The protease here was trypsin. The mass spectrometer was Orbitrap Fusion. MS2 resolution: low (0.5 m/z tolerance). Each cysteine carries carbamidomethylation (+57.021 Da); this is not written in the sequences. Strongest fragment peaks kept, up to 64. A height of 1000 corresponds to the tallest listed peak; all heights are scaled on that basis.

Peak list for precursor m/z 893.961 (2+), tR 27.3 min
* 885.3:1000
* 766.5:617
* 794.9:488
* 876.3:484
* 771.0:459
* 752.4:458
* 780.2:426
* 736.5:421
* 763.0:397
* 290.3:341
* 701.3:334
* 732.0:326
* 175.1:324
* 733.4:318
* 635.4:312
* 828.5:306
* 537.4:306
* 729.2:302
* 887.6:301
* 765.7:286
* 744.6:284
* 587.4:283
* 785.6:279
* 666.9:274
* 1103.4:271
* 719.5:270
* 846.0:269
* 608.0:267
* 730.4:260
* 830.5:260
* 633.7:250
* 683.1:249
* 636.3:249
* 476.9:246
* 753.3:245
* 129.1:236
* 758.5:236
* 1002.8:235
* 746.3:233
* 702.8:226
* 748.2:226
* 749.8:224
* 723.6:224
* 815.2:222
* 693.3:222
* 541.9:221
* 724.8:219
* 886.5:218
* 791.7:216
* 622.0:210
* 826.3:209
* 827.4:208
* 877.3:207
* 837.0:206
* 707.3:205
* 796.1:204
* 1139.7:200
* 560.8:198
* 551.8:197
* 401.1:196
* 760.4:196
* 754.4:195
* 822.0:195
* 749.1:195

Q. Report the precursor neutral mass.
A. 1785.907 Da [(m/z − 1.00728) × 2].

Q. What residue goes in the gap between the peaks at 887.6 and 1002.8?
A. The gap is 115.2, which matches aspartate (D), residue mass 115.0.

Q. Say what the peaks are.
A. y1 = 175.1, y9 = 887.6, y10 = 1002.8, y11 = 1139.7, y15^2 = 771.0, y16^2 = 828.5, b7 = 785.6, precursor-18^2 = 885.3

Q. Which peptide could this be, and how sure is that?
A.
1. MDKSSVHDVVLVGGSTR (secure, 98%)

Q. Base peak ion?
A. m/z 885.3 is identified as precursor-18^2, representing the whole peptide after loss of water.

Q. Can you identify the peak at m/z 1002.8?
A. m/z 1002.8 corresponds to y10, i.e. the last 10 residues (DVVLVGGSTR), charge 1+.

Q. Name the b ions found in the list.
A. b7.